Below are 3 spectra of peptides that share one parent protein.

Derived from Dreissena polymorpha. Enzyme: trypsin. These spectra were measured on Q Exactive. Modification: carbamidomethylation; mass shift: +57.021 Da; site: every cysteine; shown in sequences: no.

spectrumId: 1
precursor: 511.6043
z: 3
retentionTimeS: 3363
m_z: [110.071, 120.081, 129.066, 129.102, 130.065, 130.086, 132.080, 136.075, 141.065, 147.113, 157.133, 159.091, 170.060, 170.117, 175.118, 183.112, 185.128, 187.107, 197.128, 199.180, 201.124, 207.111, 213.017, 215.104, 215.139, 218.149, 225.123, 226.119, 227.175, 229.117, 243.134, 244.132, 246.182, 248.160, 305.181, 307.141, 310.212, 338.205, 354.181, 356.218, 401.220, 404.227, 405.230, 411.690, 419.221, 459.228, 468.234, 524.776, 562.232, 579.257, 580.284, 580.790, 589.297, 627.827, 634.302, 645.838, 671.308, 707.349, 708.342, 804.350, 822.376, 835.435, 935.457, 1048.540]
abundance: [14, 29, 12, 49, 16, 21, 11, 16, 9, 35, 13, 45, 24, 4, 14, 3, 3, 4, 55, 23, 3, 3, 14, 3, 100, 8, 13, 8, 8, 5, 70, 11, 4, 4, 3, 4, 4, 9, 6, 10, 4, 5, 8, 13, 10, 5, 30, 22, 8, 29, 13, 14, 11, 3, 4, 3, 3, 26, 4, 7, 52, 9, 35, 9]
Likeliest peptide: ELLEILDKCNGTK
Est. probability: 99%
Annotated peaks: y1-18 at 129.102, y1-17 at 130.086, y1 at 147.113, int(LL-28) at 199.180, int(LD-28) at 201.124, a2 at 215.139, b2-18 at 225.123, int(LL) at 227.175, int(LD) at 229.117, b2 at 243.134, y2 at 248.160, y3 at 305.181, b3-18 at 338.205, y6^2 at 354.181, b3 at 356.218, y7^2 at 411.690, y4 at 419.221, y8-18^2 at 459.228, y8^2 at 468.234, y9^2 at 524.776, y5-17 at 562.232, y5 at 579.257, y10-18^2 at 580.284, y10-17^2 at 580.790, y10^2 at 589.297, y11^2 at 645.838, y6 at 707.349, y7 at 822.376, y8 at 935.457, y9 at 1048.540

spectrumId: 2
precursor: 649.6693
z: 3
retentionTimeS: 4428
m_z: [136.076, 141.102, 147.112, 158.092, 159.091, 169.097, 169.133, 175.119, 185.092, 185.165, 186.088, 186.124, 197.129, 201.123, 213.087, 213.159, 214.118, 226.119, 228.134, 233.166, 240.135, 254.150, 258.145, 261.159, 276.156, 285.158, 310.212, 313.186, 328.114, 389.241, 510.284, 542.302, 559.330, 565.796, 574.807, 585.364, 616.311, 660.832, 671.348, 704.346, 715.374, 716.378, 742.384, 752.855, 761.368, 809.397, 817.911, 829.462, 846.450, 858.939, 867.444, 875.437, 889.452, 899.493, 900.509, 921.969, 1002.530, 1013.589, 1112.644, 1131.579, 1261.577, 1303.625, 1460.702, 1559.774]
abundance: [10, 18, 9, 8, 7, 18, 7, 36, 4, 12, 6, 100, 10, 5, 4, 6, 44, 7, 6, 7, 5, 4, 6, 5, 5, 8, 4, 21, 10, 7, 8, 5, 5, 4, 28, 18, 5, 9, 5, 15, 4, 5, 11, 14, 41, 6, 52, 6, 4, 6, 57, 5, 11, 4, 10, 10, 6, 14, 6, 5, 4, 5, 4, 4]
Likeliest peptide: NVVLNSGDELFAELRDR
Est. probability: 99%
Annotated peaks: y1-17 at 158.092, y1 at 175.119, int(VL-28) at 185.165, a2 at 186.124, int(VL) at 213.159, b2 at 214.118, int(LN) at 228.134, int(LF-28) at 233.166, int(LF) at 261.159, b3 at 313.186, y8^2 at 510.284, y4-17 at 542.302, y4 at 559.330, y9-18^2 at 565.796, y9^2 at 574.807, y11^2 at 660.832, y5-17 at 671.348, y12^2 at 704.346, y6-17 at 742.384, y13-17^2 at 752.855, y13^2 at 761.368, y14-17^2 at 809.397, y14^2 at 817.911, y15-17^2 at 858.939, y15^2 at 867.444, y7-17 at 889.452, y8-17 at 1002.530, y9-17 at 1131.579, y11-17 at 1303.625

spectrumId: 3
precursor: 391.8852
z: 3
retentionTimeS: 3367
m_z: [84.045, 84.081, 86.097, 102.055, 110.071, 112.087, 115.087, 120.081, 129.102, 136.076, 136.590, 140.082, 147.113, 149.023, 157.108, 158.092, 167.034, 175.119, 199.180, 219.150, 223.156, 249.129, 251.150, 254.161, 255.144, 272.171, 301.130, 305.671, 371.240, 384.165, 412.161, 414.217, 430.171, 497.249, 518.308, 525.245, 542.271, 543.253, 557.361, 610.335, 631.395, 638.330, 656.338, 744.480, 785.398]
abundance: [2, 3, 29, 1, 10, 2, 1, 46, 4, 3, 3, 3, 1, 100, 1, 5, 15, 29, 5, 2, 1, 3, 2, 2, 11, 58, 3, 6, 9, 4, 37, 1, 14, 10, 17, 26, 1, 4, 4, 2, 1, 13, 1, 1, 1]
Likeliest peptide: EYHIIFVPR
Est. probability: 99%
Annotated peaks: E-18 immonium at 84.045, L/I immonium at 86.097, a1 at 102.055, H immonium at 110.071, R-17 immonium at 112.087, F immonium at 120.081, Y immonium at 136.076, y2^2 at 136.590, y1-18 at 157.108, y1-17 at 158.092, y1 at 175.119, int(HI-28) at 223.156, int(HI) at 251.150, y2-18 at 254.161, y2-17 at 255.144, y2 at 272.171, int(YH) at 301.130, y3 at 371.240, b3-18 at 412.161, b3 at 430.171, y4 at 518.308, b4-18 at 525.245, b4 at 543.253, y5 at 631.395, b5-18 at 638.330, b5 at 656.338, y6 at 744.480, b6-18 at 785.398

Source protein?
Vacuolar protein sorting-associated protein 33A (DPMN_009494, A0A9D4MY64).

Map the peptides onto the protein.
ELLEILDKCNGTK (26-38), EYHIIFVPR (115-123), NVVLNSGDELFAELRDR (290-306).

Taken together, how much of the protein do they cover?
9%, that is 39 of 457 residues.